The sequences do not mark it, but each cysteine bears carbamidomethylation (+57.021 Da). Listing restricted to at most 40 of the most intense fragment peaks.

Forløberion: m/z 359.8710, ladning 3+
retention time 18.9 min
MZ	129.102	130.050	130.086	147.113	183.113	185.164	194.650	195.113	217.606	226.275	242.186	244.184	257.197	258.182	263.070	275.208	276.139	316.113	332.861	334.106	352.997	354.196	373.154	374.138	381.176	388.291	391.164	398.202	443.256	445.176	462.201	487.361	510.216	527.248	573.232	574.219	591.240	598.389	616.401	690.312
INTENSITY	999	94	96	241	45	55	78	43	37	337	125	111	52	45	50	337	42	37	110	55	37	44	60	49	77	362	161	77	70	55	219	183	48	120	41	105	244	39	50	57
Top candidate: KM[Oxidation]DAEVLKK - 99%
Modifications: oxidation on M2 | Elemental formula: C46H84N12O15S | Precursor mass error: +1.1 ppm | Intensity explained: 81% | Bonds covered: 7 of 8 | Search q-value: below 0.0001 | Species: Chlamydomonas reinhardtii | Neutral mass: 1076.591 Da
Peak assignments:
y1-H2O+ 129.10
y1-NH3+ 130.09
y1+ 147.11
y3++ 194.65
internal LK 242.19
y4++ 244.18
y2-H2O+ 257.20
y2-NH3+ 258.18
internal M[Oxidation]D 263.07
y2+ 275.21
b2+ 276.14
internal DAE 316.11
internal M[Oxidation]DA 334.11
prec-NH3+++ 354.20
b3-H2O+ 373.15
b3-NH3+ 374.14
y3+ 388.29
b3+ 391.16
b4-CH4SO+ 398.20
b4-NH3+ 445.18
b4+ 462.20
y4+ 487.36
b5-CH4SO+ 527.25
b5-H2O+ 573.23
b5-NH3+ 574.22
b5+ 591.24
y5-H2O+ 598.39
y5+ 616.40
b6+ 690.31

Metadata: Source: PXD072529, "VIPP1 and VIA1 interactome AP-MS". Organisms in this study: Synechocystis sp. PCC 6803 and Chlamydomonas reinhardtii. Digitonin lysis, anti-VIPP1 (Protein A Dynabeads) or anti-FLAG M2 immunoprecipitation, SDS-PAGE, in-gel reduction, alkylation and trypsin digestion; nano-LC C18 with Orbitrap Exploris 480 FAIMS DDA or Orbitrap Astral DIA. The digestion used trypsin. Spectra were acquired by HCD fragmentation.